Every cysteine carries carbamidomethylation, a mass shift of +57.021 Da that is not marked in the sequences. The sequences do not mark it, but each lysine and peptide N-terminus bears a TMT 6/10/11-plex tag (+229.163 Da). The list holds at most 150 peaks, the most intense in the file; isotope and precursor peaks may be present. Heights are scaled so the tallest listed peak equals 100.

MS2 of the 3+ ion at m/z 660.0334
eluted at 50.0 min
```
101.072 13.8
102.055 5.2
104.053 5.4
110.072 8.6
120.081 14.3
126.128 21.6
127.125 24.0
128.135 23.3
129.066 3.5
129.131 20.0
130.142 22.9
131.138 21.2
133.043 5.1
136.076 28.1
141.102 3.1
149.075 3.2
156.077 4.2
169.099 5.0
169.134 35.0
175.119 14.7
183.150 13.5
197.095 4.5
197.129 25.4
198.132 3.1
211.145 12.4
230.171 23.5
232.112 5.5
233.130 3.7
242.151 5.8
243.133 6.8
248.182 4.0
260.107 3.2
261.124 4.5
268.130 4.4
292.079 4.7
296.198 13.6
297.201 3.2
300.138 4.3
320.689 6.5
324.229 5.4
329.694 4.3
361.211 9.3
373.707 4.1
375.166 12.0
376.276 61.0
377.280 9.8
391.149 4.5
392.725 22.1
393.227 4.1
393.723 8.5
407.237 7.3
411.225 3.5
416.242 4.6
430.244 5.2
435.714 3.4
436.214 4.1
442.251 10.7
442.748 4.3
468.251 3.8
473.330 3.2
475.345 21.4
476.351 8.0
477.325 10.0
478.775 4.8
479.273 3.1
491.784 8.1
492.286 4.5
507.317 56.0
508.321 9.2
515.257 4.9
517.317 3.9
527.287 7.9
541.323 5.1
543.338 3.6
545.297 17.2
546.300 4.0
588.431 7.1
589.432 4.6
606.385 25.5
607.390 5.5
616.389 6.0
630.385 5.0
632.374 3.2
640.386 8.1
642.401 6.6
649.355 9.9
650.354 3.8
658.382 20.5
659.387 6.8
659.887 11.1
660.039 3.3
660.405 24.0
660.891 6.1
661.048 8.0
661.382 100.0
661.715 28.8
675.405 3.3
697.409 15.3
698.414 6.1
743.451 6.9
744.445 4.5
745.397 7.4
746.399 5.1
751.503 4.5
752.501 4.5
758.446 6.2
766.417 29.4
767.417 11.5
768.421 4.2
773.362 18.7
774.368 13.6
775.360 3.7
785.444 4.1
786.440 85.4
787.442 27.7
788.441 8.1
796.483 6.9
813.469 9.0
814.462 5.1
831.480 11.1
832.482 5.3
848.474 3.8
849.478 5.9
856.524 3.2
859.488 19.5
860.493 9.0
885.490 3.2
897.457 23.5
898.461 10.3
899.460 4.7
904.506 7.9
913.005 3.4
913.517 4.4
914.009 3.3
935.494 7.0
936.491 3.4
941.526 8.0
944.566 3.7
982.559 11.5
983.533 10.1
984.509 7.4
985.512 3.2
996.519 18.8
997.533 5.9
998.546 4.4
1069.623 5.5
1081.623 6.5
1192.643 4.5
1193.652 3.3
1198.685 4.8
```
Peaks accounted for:
* 376.276 = y1 +K
* 507.317 = y2 +M
* 606.385 = y3 +V
* 766.417 = y4 +C
* 897.457 = y5 +M
* 996.519 = y6 +V
* 1192.643 = y8 +PV
* 361.211 = b1 +M
* 545.297 = b3 +PS
* 658.382 = b4 +L
* 786.440 = b5 +Q
* 982.559 = b7 +PV
* 1081.623 = b8 +V
* 527.287 = b3-H2O
* 630.385 = a4
* 758.446 = a5
* 296.198 = PVV internal
* 391.149 = VMC internal
* 101.072 = Q immonium
* 104.053 = M immonium
* 133.043 = C(cam) immonium
* 230.171 = intact tag
* 126.128 = tag reporter
* 127.125 = tag reporter
* 128.135 = tag reporter
* 129.131 = tag reporter
* 130.142 = tag reporter
* 131.138 = tag reporter
* 297.201 = PVV internal 13C
* 377.280 = y1 13C
* 508.321 = y2 13C
* 546.300 = b3 13C
* 607.390 = y3 13C
* 659.387 = b4 13C
* 767.417 = y4 13C
* 768.421 = y4 13C2
* 787.442 = b5 13C
* 788.441 = b5 13C2
* 898.461 = y5 13C
* 899.460 = y5 13C2
* 1193.652 = y8 13C
Sequence: MPSLQPVVMCVMK
Conf.: secure
Modifications: only the fixed ones; Chemical formula: C81[13C]8H154N18[15N]2O21S4; Precursor mass error: +4.8 ppm; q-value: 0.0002

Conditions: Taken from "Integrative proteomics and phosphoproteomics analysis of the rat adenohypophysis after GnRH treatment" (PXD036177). Sample species: Rattus norvegicus. Experimental condition: material: adenohypophysis; multiplexed conditions: negative control and GnRH (gonadorelin) treated. The protease here was trypsin. Acquisition details: instrument Q Exactive HF, fragmentation HCD.